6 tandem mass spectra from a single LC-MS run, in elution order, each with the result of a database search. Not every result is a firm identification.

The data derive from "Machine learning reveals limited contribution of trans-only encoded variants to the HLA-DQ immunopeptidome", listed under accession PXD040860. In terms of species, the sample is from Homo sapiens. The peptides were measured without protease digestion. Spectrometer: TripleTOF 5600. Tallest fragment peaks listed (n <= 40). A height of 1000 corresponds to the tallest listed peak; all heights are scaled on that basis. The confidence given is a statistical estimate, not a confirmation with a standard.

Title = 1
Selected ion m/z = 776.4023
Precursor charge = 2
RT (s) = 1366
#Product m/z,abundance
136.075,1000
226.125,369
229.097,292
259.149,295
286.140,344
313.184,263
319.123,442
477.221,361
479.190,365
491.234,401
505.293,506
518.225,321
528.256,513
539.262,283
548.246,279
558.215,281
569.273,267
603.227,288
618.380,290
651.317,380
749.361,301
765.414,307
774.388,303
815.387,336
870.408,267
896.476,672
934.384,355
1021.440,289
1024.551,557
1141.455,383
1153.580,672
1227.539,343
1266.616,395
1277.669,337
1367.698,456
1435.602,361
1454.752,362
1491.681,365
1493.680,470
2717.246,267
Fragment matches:
505.293 → y5
618.380 → y6
896.476 → y8
1024.551 → y9
1153.580 → y10
1367.698 → y12
1454.752 → y13
286.140 → b3
528.256 → b5
136.075 → Y immonium
Proposed sequence: PSTLEQYDLSSLAK, confident, 99%
Intensity explained: 35% | Species: Homo sapiens

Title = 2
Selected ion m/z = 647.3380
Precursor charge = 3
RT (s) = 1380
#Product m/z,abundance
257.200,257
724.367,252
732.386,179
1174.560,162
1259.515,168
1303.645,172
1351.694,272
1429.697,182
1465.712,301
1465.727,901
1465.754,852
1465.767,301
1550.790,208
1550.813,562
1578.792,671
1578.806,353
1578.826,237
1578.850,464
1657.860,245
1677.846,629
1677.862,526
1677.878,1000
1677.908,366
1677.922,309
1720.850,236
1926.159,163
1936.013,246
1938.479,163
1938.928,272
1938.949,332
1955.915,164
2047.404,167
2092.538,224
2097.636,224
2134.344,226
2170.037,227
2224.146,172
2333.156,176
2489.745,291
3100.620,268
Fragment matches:
1351.694 → b11
1465.712 → b12
1578.806 → b13
1677.878 → b14
724.367 → b12-H2O²⁺
1550.813 → a13
Proposed sequence: WLKELRDHADSNIVIM, likely, 75%

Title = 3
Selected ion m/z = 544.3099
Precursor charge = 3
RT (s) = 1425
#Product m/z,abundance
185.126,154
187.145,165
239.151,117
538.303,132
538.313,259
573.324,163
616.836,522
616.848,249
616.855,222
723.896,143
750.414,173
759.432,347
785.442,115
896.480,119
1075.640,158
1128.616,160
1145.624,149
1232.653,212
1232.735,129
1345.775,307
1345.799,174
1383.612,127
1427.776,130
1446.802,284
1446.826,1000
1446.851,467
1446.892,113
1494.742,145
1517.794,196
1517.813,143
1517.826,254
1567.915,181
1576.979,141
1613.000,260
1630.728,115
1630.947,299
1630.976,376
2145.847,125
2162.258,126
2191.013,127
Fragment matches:
1145.624 → y10
573.324 → y10²⁺
1232.653 → y11
616.836 → y11²⁺
1345.775 → y12
1446.802 → y13
723.896 → y13²⁺
1517.826 → y14
759.432 → y14²⁺
185.126 → b2
785.442 → y7-NH3
1128.616 → y10-NH3
750.414 → y14-H2O²⁺
538.313 → prec-H2O³⁺
Proposed sequence: LATISTLEAVRGRPF, probable, 90%
Intensity explained: 37% | Species: Homo sapiens

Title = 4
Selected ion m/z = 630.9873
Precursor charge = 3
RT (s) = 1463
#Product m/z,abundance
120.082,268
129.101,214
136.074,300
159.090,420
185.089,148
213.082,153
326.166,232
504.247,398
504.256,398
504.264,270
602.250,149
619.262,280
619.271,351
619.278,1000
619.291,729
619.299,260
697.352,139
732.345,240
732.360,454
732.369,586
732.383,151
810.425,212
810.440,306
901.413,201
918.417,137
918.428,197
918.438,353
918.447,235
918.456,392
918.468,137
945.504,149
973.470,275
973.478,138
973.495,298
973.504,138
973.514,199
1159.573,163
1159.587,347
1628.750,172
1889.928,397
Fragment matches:
504.256 → y4
619.278 → y5
732.360 → y6
918.447 → y7
326.166 → b3
697.352 → b6
810.440 → b7
973.495 → b8
1159.573 → b9
602.250 → y5-NH3
901.413 → y7-NH3
185.089 → a2
945.504 → a8
136.074 → Y immonium
159.090 → W immonium
Proposed sequence: DPLDKQLYWIDSRQN, confident, 99%
Intensity explained: 40% | Species: Homo sapiens

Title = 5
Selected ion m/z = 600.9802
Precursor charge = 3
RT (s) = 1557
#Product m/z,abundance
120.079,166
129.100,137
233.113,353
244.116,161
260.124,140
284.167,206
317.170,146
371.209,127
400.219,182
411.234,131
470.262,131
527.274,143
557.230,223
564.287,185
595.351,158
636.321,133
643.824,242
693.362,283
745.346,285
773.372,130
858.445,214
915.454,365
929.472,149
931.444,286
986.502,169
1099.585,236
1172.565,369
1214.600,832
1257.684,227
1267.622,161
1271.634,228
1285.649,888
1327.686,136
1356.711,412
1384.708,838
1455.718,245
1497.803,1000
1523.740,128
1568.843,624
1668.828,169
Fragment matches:
233.113 → y2
745.346 → b6
858.445 → b7
915.454 → b8
1099.585 → b10
1214.600 → b11
1285.649 → b12
1384.708 → b13
1497.803 → b14
1568.843 → b15
1267.622 → b12-H2O
1356.711 → a13
Proposed sequence: RDKDTELGIADAVIAVD, probable, 95%
Intensity explained: 55% | Species: Homo sapiens

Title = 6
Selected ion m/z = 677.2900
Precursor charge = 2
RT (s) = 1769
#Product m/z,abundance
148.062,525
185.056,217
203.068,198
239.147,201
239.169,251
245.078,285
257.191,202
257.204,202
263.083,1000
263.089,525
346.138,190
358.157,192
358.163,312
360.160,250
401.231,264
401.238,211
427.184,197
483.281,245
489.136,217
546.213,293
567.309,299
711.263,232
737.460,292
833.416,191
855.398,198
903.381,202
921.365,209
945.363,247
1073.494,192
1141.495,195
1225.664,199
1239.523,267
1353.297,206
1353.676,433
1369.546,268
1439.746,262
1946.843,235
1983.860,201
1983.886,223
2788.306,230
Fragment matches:
148.062 → y1
263.089 → y2
358.163 → b3
245.078 → y2-H2O
903.381 → b8-H2O
1073.494 → b10-H2O
Proposed sequence: DLEDFTEAAVDE, likely, 75%